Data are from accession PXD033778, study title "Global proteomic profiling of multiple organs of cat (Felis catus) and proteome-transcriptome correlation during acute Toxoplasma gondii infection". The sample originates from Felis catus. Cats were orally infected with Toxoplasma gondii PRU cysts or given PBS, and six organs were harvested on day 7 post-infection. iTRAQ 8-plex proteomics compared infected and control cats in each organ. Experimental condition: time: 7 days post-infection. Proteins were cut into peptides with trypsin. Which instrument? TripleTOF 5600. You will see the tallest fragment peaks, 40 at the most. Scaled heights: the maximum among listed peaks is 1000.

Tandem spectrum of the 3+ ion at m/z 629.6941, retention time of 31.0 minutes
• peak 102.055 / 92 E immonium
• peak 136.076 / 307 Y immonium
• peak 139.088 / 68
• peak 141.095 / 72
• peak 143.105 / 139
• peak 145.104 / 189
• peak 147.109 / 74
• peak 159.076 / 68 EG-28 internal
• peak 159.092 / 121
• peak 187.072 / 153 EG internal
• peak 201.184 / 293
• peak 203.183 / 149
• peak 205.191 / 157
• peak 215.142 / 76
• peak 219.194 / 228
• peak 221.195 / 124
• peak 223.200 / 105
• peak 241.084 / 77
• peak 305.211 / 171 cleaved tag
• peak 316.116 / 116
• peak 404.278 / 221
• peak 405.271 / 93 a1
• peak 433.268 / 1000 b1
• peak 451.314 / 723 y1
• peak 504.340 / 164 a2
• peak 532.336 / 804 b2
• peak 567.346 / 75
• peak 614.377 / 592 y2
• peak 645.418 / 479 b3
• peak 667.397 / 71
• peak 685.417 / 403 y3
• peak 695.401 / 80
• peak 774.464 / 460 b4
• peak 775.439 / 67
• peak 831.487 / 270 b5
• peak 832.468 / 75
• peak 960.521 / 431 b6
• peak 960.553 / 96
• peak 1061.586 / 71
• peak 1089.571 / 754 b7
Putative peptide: (+304.21)-QVLEGEEIAYK(+304.21)
Probability: 99%
Modified residues: an iTRAQ 8-plex tag on the N-terminus and an iTRAQ 8-plex tag on K11
Molecular formula: C71[13C]14H139N19[15N]2O26
Mass error: -0.3 ppm
Matched intensity: 72%
Bonds covered: 10 of 10
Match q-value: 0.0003
Source protein: Lamin B2 (LMNB2, A0ABI7YKX7)
Precursor neutral mass: 1886.060 Da